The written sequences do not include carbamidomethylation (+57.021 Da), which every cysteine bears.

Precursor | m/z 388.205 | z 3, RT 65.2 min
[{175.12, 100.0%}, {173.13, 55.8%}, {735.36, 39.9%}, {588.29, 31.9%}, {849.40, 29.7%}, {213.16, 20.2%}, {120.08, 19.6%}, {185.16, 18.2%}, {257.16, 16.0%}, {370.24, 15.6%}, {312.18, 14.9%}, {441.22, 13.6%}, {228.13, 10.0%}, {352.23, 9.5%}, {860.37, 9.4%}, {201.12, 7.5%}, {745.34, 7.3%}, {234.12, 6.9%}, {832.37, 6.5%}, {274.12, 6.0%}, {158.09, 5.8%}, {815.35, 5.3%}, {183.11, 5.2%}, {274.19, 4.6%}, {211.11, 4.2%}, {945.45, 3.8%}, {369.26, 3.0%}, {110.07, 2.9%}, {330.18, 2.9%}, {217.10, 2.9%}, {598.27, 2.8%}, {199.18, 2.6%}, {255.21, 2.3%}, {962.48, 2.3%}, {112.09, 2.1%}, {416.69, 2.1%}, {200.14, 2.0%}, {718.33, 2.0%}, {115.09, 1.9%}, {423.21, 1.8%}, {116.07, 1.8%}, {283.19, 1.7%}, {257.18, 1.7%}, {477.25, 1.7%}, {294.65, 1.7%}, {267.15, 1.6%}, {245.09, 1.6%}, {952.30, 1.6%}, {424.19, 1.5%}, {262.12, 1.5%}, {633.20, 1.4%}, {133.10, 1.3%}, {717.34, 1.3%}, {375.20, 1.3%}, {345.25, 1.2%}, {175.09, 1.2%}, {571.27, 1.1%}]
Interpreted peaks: 175.12 = y1, 312.18 = y2, 441.22 = y3, 588.29 = y4, 294.65 = y4^2, 735.36 = y5, 849.40 = y6, 962.48 = y7, 201.12 = b2, 158.09 = y1-17, 423.21 = y3-18, 424.19 = y3-17, 571.27 = y4-17, 717.34 = y5-18, 718.33 = y5-17, 832.37 = y6-17, 416.69 = y6-17^2, 945.45 = y7-17, 183.11 = b2-18, 173.13 = a2, 200.14 = internal LN-28, 228.13 = internal LN, 234.12 = internal NF-28, 262.12 = internal NF, 375.20 = internal LNF, 110.07 = imm(H), 112.09 = imm(R-17), 120.08 = imm(F)
Call: SLLNFFEHR
Match confidence: 99%
PTMs: none
Formula: C54H79N15O14
Monoisotopic mass: 1161.5931 Da
Intensity explained: 71%
Backbone bonds with an ion: 7 of 8
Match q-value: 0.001

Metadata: Proteins were proteolysed with trypsin. Instrument of acquisition: Orbitrap Exploris 480.